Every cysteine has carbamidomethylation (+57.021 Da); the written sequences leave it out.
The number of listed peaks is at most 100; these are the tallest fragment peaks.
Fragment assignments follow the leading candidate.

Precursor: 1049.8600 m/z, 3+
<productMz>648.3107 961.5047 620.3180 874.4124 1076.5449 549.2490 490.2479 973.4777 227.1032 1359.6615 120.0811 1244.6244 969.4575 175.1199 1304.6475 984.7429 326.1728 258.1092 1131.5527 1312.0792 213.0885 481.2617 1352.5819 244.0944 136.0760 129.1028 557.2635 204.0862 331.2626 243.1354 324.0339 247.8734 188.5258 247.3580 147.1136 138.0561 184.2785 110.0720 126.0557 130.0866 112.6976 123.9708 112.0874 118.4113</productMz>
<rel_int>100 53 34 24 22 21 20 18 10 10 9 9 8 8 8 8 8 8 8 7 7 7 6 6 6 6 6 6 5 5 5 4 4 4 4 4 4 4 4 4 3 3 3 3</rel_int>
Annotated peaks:
* 648.3107 = b5+
* 961.5047 = y8+
* 620.3180 = a5+
* 874.4124 = b7+
* 1076.5449 = y9+
* 549.2490 = b4+
* 973.4777 = b8+
* 227.1032 = int(PE)
* 1359.6615 = b12+
* 1244.6244 = b11+
* 1304.6475 = y11+
* 326.1728 = int(VPE)
* 258.1092 = int(QE)
* 1131.5527 = b10+
* 213.0885 = int(DP)
* 481.2617 = y8++
* 244.0944 = int(DQ)
* 136.0760 = imm. Y
* 129.1028 = y1-H2O+
* 557.2635 = b10-H2O++
* 243.1354 = int(EI)
* 147.1136 = y1+
* 130.0866 = y1-NH3+
* 112.0874 = imm. R-NH3
Best candidate: RDNYVPEVSALDQEIIEVDPDTKEMLK isolated at M+1 (high, 90%)
Chemical formula: C136H220N34O49S; Monoisotopic mass: 3145.5489 Da; Species: Homo sapiens; Residues the ladder does not order: R1-Y4, P6-E7, S9-A10, Q13-I16, E17-V18, P20-L26

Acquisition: The sample is from Homo sapiens. Enzyme: trypsin. For these spectra the fragmentation method was HCD.